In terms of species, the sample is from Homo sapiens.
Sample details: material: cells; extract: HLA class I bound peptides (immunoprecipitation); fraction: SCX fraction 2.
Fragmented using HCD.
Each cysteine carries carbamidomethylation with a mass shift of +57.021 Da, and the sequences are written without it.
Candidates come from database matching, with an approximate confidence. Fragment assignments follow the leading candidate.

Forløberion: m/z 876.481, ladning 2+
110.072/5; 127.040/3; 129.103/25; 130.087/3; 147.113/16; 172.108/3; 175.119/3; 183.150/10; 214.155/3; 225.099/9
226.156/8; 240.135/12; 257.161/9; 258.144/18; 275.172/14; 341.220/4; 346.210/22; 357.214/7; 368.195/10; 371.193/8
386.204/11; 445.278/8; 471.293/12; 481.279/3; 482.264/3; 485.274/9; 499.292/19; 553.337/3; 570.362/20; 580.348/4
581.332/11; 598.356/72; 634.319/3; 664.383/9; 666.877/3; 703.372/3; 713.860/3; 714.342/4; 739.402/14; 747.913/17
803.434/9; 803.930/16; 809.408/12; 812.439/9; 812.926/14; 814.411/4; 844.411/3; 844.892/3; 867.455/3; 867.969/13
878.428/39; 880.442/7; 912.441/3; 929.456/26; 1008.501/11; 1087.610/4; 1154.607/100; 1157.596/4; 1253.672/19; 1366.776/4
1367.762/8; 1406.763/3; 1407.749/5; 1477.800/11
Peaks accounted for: y1 +K (147.11); y2 +Q (275.17); y3 +A (346.21); y4 +V (445.28); y6 +EE (703.37); y8 +PE (929.46); y10 +PK (1154.61); y11 +V (1253.67); y12 +I (1366.78); y13++ +Q (747.91); y14++ +E (812.44); b2 +KE (258.14); b3 +Q (386.20); b4 +I (499.29); b5 +V (598.36); b12 (1406.76); b13 +A (1477.80); b13++ (739.40); b14++ +Q (803.43); y1-H2O (129.10); y1-NH3 (130.09); y2-H2O (257.16); y8-NH3 (912.44); y14-NH3++ (803.93); b2-H2O (240.14); b3-H2O (368.20); b4-H2O (481.28); b4-NH3 (482.26); b5-H2O (580.35); b5-NH3 (581.33); a4 (471.29); a5 (570.36); precursor-NH3++ (867.97); int. PK (226.16); int. QIV (341.22); int. EQI (371.19)
Potential peptides: {"KEQIVPKPEEEVAQK": "99%"}
PTMs: none; Chemical formula: C77H130N20O26; Monoisotopic mass: 1750.9465 Da; Backbone bonds with an ion: 11 of 14; Measured neutral mass: 1750.947 Da